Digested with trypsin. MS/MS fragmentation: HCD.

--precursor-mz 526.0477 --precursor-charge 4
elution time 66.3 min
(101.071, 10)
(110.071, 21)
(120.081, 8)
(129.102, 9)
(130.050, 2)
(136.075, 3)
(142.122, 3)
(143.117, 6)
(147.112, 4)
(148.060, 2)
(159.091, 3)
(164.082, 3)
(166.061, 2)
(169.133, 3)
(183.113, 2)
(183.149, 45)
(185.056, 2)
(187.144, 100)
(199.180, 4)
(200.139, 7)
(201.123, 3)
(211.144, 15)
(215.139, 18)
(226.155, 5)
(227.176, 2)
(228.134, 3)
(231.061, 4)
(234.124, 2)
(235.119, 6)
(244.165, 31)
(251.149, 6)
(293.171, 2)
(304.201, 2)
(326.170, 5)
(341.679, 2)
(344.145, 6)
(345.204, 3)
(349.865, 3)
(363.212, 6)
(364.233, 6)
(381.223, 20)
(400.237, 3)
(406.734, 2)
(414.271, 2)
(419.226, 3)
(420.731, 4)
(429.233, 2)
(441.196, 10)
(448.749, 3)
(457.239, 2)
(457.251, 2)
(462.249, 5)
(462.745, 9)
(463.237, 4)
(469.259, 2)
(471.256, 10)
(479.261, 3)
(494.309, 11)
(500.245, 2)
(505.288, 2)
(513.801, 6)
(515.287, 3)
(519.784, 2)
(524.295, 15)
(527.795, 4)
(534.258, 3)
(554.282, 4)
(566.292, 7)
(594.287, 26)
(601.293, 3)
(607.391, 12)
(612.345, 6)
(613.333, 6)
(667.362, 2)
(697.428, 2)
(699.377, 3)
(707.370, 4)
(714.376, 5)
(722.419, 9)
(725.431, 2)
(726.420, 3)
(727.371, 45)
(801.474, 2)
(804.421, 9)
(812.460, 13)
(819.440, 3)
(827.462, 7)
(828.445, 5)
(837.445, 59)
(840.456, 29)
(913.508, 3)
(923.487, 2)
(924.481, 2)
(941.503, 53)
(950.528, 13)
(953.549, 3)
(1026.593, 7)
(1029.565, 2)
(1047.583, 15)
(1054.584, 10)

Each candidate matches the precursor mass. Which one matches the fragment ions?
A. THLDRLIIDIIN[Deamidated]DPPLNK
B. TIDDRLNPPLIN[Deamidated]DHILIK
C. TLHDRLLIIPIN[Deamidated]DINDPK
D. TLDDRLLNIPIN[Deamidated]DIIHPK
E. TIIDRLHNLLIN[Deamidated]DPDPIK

Candidate D.

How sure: near certain, 99%
Ion assignments:
  110.071 H immonium
  129.102 y1-H2O+
  147.112 y1+
  183.149 int(IP-CO)
  187.144 a2+
  199.180 int(LL-CO)
  200.139 int(LN-CO)
  211.144 int(IP)
  215.139 b2+
  226.155 y2-H2O+
  227.176 int(LL)
  228.134 int(LN)
  231.061 int(DD)
  235.119 int(HP)
  244.165 y2+
  251.149 int(IH)
  304.201 y5++
  326.170 int(PIN[Deamidated])
  344.145 int(LDD)
  349.865 y9+++
  363.212 y3-H2O+
  364.233 int(IIH)
  381.223 y3+
  419.226 y7++
  441.196 int(PIN[Deamidated]D)
  462.249 b8-H2O++
  462.745 b8-NH3++
  471.256 b8++
  479.261 int(DIIH)
  494.309 y4+
  500.245 int(LDDR)
  515.287 y9-H2O++
  524.295 y9++
  527.795 b9++
  554.282 int(PIN[Deamidated]DI)
  601.293 b5+
  607.391 y5+
  667.362 int(PIN[Deamidated]DII)
  714.376 b6+
  722.419 y6+
  819.440 y7-H2O+
  827.462 b7+
  837.445 y7+
  913.508 a8+
  923.487 b8-H2O+
  924.481 b8-NH3+
  941.503 b8+
  950.528 y8+
  1026.593 a9+
  1029.565 y9-H2O+
  1047.583 y9+
  1054.584 b9+